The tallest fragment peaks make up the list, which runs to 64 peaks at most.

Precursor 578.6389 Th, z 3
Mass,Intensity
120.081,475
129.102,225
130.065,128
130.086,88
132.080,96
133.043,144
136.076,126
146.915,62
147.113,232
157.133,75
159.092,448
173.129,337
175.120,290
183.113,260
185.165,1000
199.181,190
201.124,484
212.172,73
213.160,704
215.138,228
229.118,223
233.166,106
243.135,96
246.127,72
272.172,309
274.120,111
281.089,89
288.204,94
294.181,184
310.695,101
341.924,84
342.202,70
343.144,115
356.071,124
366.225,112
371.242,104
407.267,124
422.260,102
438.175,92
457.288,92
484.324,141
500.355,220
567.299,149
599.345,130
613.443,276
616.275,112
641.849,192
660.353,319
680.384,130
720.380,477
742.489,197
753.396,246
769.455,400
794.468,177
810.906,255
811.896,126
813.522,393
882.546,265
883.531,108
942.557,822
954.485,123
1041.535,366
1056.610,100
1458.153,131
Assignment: LDWGNEHLGLDLVPR - 0.99
Modified residues: none | Molecular formula: C78H120N22O23 | Calculated mass: 1732.8897 Da | Precursor mass error: +3.0 ppm | Bond coverage: 10 of 14 | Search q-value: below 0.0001 | Organism: Mus musculus | Residues the ladder does not order: G4-H7, G9-L10
Matched peaks: 159.09 = imm(W), 175.12 = y1, 201.12 = a2, 229.12 = b2, 272.17 = y2, 371.24 = y3, 438.18 = int GNEH, 484.32 = y4, 599.35 = y5, 660.35 = y12++, 753.40 = y13++, 769.46 = y7, 810.91 = y14++, 882.55 = y8
Probably co-isolated: VLEAELLVLR (2+, m/z 577.86): 213.16 = b2, 288.20 = y2, 342.20 = b3, 500.36 = y4, 613.44 = y5, 813.52 = y7, 942.56 = y8

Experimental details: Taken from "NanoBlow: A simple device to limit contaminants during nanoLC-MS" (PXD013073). Material from Mus musculus was analysed. The study tests a simple gas-curtain device (NanoBlow) that keeps contaminant ions out of the mass spectrometer inlet during nanoLC-MS. A mouse brain tryptic digest was injected repeatedly at two peptide loads to follow contaminant build-up and peptide identifications over many injections. The enzyme used for digestion was trypsin. Instrument = Q Exactive; fragmentation = HCD.